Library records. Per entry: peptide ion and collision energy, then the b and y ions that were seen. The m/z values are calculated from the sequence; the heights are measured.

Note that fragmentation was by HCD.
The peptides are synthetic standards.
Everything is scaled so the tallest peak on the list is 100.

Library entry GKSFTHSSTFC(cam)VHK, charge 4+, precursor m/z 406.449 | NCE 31
142.589;4 "y2^2"
147.113;40 "y1"
186.124;52 "b2"
192.124;5 "y3^2"
249.126;8 "b7^3"
272.139;12 "y4^2"
273.156;5 "b3"
284.172;86 "y2"
329.669;11 "b6^2"
345.673;19 "y5^2"
368.175;12 "y9^3"
373.185;11 "b7^2"
383.240;38 "y3"
396.197;12 "y6^2"
401.857;8 "y10^3"
416.701;8 "b8^2"
467.225;23 "b9^2"
479.891;35 "y12^3"
483.229;16 "y8^2"
540.759;13 "b10^2"
543.271;100 "y4"
551.759;29 "y9^2"
602.282;39 "y10^2"
658.331;7 "b6"
675.817;12 "y11^2"
690.339;36 "y5"
791.387;12 "y6"
878.419;9 "y7"
965.451;21 "y8"

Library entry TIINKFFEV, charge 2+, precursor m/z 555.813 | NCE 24
118.086;9 "y1"
215.139;53 "b2"
247.129;5 "y2"
328.223;5 "b3"
359.218;1 "b6^2"
394.197;2 "y3"
442.266;1 "b4"
448.747;10 "y7^2"
497.274;7 "b8^2"
505.289;1 "y8^2"
541.266;1 "y4"
570.361;1 "b5"
669.361;4 "y5"
717.429;5 "b6"
783.404;23 "y6"
864.498;11 "b7"
896.488;100 "y7"
993.540;14 "b8"
1009.572;1 "y8"

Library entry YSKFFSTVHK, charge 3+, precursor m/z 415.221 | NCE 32
142.589;1 "y2^2"
147.113;24 "y1"
192.124;2 "y3^2"
242.648;5 "y4^2"
251.103;9 "b2"
284.172;100 "y2"
286.164;5 "y5^2"
359.698;1 "y6^2"
379.198;6 "b3"
383.240;27 "y3"
433.232;5 "y7^2"
484.288;34 "y4"
497.279;11 "y8^2"
526.266;19 "b4"
540.795;16 "y9^2"
571.320;57 "y5"
673.334;4 "b5"
718.388;44 "y6"
865.457;66 "y7"

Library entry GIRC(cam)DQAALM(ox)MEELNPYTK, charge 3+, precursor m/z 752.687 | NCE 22
147.113;30 "y1"
248.160;16 "y2"
411.224;7 "y3"
436.706;40 "b8^2"
493.248;49 "b9^2"
508.277;82 "y4"
562.768;19 "y9^2"
566.766;100 "b10^2"
622.320;47 "y5"
632.286;39 "b11^2"
636.286;39 "y10^2"
692.828;40 "y11^2"
696.807;28 "b12^2"
728.347;19 "y12^2"
735.404;92 "y6"
761.328;65 "b13^2"
801.367;14 "b7"
817.870;25 "b14^2"
864.446;45 "y7"
872.404;62 "b8"
874.892;22 "b15^2"
985.488;45 "b9"
993.489;54 "y8"
1124.529;53 "y9"
1132.524;19 "b10"
1271.565;24 "y10"

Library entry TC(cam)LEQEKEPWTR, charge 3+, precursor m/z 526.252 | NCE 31
175.119;13 "y1"
262.086;31 "b2"
276.167;5 "y2"
280.153;17 "y4^2"
375.170;5 "b3"
408.722;6 "y6^2"
462.246;6 "y3"
509.729;4 "b8^2"
537.272;12 "y8^2"
559.299;63 "y4"
601.794;32 "y9^2"
658.336;100 "y10^2"
688.341;20 "y5"
738.351;37 "y11^2"
816.436;10 "y6"
945.479;7 "y7"
1073.537;5 "y8"

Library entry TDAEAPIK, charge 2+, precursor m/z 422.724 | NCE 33
147.113;50 "y1"
217.082;64 "b2"
260.197;6 "y2"
288.119;10 "b3"
357.250;100 "y3"
428.287;60 "y4"
557.329;21 "y5"
628.366;91 "y6"
743.393;50 "y7"

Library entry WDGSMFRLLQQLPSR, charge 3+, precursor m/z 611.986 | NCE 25
175.119;1 "y1"
180.106;1 "y3^2"
302.114;16 "b2"
359.135;1 "b3"
359.204;14 "y3"
364.706;1 "y6^2"
446.167;2 "b4"
472.288;4 "y4"
553.776;1 "b9^2"
555.841;4 "y9^2"
617.805;2 "b10^2"
629.375;14 "y10^2"
681.835;2 "b11^2"
694.895;13 "y11^2"
728.405;9 "y6"
738.411;9 "y12^2"
766.922;100 "y13^2"
824.435;58 "y14^2"
830.419;1 "b14^2"
841.489;1 "y7"
993.461;1 "b8"
1106.545;1 "b9"

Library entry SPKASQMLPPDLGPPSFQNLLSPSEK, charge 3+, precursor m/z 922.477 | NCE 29
147.113;4 "y1"
157.097;2 "b3^2"
185.092;6 "b2"
276.155;2 "y2"
460.240;26 "y4"
470.750;3 "b9^2"
471.256;5 "b5"
547.272;18 "y5"
625.325;6 "y11^2"
660.356;8 "y6"
673.851;15 "y12^2"
710.369;3 "b14^2"
722.378;2 "y13^2"
773.440;4 "y7"
843.439;2 "b8"
864.944;4 "y16^2"
887.483;8 "y8"
913.470;100 "y17^2"
940.492;54 "b9"
1015.542;5 "y9"
1162.610;4 "y10"
1227.123;4 "y23^2"
1249.642;4 "y11"
1346.695;9 "y12"
1419.730;5 "b14"
1728.880;4 "y16"
1825.933;3 "y17"

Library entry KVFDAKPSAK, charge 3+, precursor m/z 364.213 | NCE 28
147.113;29 "y1"
201.621;25 "y4^2"
218.150;15 "y2"
301.187;17 "y6^2"
305.182;26 "y3"
402.235;100 "y4"
432.235;18 "y8^2"
481.769;10 "y9^2"
490.266;19 "b4"
561.303;9 "b5"
601.367;10 "y6"
716.394;15 "y7"

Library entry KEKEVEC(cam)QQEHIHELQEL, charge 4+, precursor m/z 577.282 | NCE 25
132.102;48 "y1"
258.145;1 "b2"
261.145;10 "y2"
307.679;1 "b5^2"
372.200;2 "b6^2"
386.240;1 "b3"
389.203;2 "y3"
452.216;1 "b7^2"
475.886;1 "b11^3"
515.282;1 "b4"
516.245;1 "b8^2"
559.267;6 "b13^3"
580.274;2 "b9^2"
602.281;41 "b14^3"
614.351;1 "b5"
639.976;42 "b15^3"
644.796;2 "b10^2"
682.662;100 "b16^3"
683.662;13 "y16^3"
702.349;1 "y11^2"
713.325;2 "b11^2"
725.676;99 "b17^3"
726.676;17 "y17^3"
743.393;1 "b6"
769.867;2 "b12^2"
838.396;6 "b13^2"
902.918;8 "b14^2"
903.424;8 "b7"
959.460;16 "b15^2"
1023.489;2 "b16^2"
1024.989;1 "y16^2"

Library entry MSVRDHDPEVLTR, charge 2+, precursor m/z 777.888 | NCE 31
175.119;13 "y1"
389.251;2 "y3"
474.249;2 "b4"
488.319;6 "y4"
534.232;6 "b9^2"
583.767;3 "b10^2"
589.276;9 "b5"
640.309;3 "b11^2"
668.852;2 "y11^2"
714.414;100 "y6"
726.335;2 "b6"
829.441;2 "y7"
841.362;86 "b7"
966.500;8 "y8"
1067.458;4 "b9"
1081.527;3 "y9"
1380.658;1 "b12"

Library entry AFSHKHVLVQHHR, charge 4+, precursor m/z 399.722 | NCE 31
175.119;96 "y1"
225.122;32 "y3^2"
312.178;72 "y2"
395.228;26 "y6^2"
430.915;30 "y10^3"
449.237;66 "y3"
459.925;100 "y11^3"
513.291;47 "y8^2"
577.295;74 "y4"
676.364;73 "y5"
708.358;29 "b6"
789.448;45 "y6"
888.516;36 "y7"

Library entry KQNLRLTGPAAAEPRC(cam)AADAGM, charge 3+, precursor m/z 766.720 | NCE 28
150.058;46 "y1"
207.080;58 "y2"
278.117;8 "y3"
427.764;4 "b7^2"
456.275;6 "b8^2"
474.705;7 "y9^2"
504.801;6 "b9^2"
540.320;23 "b10^2"
575.838;38 "b11^2"
611.357;24 "b12^2"
675.878;39 "b13^2"
911.542;10 "b8"
917.989;8 "b17^2"
948.403;50 "y9"
953.507;20 "b18^2"
1011.021;100 "b19^2"
1021.499;25 "y20^2"
1046.539;63 "b20^2"
1075.050;58 "b21^2"
1079.632;5 "b10"
1085.528;34 "y21^2"
1148.482;16 "y11"
1219.519;7 "y12"
1290.557;5 "y13"